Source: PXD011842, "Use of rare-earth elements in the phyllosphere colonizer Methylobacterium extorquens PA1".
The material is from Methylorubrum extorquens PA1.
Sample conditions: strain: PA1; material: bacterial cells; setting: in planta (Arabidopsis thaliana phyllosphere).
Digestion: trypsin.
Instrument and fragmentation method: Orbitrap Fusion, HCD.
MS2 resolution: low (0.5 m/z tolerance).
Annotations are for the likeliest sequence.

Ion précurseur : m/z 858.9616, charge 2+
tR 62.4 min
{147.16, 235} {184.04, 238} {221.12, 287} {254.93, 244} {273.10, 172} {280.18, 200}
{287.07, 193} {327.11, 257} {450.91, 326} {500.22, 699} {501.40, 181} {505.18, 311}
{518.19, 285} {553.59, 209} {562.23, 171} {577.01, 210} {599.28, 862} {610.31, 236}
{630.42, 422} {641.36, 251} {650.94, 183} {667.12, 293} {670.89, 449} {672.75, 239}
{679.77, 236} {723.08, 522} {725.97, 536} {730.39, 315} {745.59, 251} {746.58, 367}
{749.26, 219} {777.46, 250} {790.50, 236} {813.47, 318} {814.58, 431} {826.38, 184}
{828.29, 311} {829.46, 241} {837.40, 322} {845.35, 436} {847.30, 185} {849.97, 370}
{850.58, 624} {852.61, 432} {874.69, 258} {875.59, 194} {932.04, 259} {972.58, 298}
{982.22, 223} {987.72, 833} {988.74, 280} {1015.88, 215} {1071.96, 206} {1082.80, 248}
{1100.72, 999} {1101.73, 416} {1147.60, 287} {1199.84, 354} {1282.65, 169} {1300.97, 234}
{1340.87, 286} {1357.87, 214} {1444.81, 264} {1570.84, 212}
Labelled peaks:
m/z 147.16: y1
m/z 184.04: b2-H2O
m/z 273.10: b3
m/z 500.22: b6-H2O
m/z 501.40: b6-H2O+i
m/z 518.19: b6
m/z 599.28: b7-H2O
m/z 630.42: y5
m/z 650.94: y11^2
m/z 679.77: y12^2
m/z 723.08: y13^2
m/z 730.39: b8
m/z 745.59: y6
m/z 849.97: precursor-H2O^2
m/z 874.69: y7
m/z 972.58: b10
m/z 987.72: y8
m/z 988.74: y8+i
m/z 1100.72: y9
m/z 1101.73: y9+i
m/z 1199.84: y10
m/z 1340.87: y12-NH3
m/z 1357.87: y12
m/z 1444.81: y13
m/z 1570.84: b15
Possible sequences:
  (carb)-GTASGTVIIEDVRVEK, 40%
  (carb)-GTASGTVLIEDVRVEK, 40%
These differ only by I and L, which have the same mass.